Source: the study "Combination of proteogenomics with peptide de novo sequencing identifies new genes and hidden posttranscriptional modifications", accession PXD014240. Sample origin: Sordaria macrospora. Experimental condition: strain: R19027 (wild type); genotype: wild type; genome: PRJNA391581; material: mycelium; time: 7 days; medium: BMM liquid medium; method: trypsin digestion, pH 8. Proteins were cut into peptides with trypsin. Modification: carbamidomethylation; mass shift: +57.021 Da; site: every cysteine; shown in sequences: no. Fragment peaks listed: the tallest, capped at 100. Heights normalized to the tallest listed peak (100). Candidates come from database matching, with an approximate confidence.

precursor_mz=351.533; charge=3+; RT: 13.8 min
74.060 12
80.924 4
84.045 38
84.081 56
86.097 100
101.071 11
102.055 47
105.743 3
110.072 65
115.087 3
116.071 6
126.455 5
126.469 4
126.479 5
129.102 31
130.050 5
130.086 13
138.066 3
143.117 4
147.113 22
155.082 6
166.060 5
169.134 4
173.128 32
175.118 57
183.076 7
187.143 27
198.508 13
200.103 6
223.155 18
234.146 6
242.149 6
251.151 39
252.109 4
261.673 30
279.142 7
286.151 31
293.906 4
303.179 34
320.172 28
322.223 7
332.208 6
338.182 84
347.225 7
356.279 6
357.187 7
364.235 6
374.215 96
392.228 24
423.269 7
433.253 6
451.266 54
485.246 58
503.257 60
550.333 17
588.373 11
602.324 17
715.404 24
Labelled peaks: Imm-L/I = 86.10; y3 = 374.22; b3 = 338.18; Imm-H = 110.07; y4 = 503.26; y4-H2O = 485.25; y1 = 175.12; b4 = 451.27; Imm-E = 102.06; internal IH = 251.15; Imm-E-H2O = 84.05; y2 = 303.18; a2 = 173.13; y2-NH3 = 286.15; b3-H2O = 320.17; y6 = 715.40; internal IH-CO = 223.16; b5 = 550.33; y5 = 602.32; Imm-Q = 101.07; y3-NH3 = 357.19; a4 = 423.27; internal IHL = 364.24; b4-H2O = 433.25; internal AQ = 200.10
Peptide candidates:
* SIHLVEAQR (99%)
Modified residues: none | Molecular formula: C45H77N15O14 | Calculated monoisotopic mass: 1051.5774 Da | Cleavages seen: 6 of 8 | Precursor neutral mass: 1051.577 Da